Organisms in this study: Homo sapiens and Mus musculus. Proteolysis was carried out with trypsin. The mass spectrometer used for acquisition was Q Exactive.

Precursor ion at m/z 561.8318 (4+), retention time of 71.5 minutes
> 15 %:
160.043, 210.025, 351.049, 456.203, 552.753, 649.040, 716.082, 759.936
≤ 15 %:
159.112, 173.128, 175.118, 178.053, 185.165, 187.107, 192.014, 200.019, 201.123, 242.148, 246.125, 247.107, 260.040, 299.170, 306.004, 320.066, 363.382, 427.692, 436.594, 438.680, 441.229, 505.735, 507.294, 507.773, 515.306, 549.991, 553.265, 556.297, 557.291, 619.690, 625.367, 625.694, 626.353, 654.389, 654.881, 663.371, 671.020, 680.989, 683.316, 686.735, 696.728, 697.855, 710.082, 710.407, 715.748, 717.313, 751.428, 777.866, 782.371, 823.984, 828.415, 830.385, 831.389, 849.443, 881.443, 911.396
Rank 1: VSLANLKPNPGSKKPERRPR
Match confidence: 90%
Precursor mass error: +0.3 ppm; Share of listed intensity explained: 22%; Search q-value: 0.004; From protein: Large ribosomal subunit protein uL15m (MRPL15, Q9P015); Organism: Homo sapiens; Observed mass: 2243.298 Da; Residues whose order the peaks leave open: N5-L6, P8-N9, P10-P19
Ion assignments: a2 at 159.112, y1 at 175.118, b2 at 187.107, internal-LAN at 299.170, y11^3+ at 436.594, y18^4+ at 515.306, y16^3+ at 625.367, y17^3+ at 649.040, y11^2+ at 654.389, y18^3+ at 686.735, y19^3+ at 715.748, y13-NH3^2+ at 751.428, y13^2+ at 759.936, y14^2+ at 823.984